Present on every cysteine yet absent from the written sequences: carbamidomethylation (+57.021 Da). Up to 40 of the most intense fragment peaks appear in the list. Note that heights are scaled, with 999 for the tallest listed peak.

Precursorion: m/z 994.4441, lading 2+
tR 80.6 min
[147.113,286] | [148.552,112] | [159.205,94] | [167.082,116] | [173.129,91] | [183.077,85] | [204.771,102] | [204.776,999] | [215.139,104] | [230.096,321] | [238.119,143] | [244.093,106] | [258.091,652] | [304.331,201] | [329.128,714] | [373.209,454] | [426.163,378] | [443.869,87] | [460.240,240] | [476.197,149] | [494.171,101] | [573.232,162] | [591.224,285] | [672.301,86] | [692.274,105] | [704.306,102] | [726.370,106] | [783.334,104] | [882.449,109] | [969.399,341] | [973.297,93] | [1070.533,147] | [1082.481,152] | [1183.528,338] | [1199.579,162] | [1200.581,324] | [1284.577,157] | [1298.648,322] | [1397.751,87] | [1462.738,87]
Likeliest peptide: PCAFDLTTLGECYSPEK
Match confidence: 99%
Molecular formula: C86H130N20O30S2 | Calculated mass: 1986.8703 Da | Precursor error: +1.7 ppm | Share of listed intensity explained: 51% | Bonds covered: 12 of 16 | Observed mass: 1986.874 Da | Order not shown by the fragments: P1-C2, G10-E11, C12-Y13, P15-E16
Ions assigned:
y1 +K	147.11
y3 +PE	373.21
y4 +S	460.24
y6 +CY	783.33
y8 +GE	969.40
y9 +L	1082.48
y10 +T	1183.53
y11 +T	1284.58
b2 +PC	258.09
b3 +A	329.13
b4 +F	476.20
b5 +D	591.22
b6 +L	704.31
a2	230.10
internal LT	215.14
internal CAFD	494.17

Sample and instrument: Proteins were subjected to digestion with trypsin. Spectra from Q Exactive.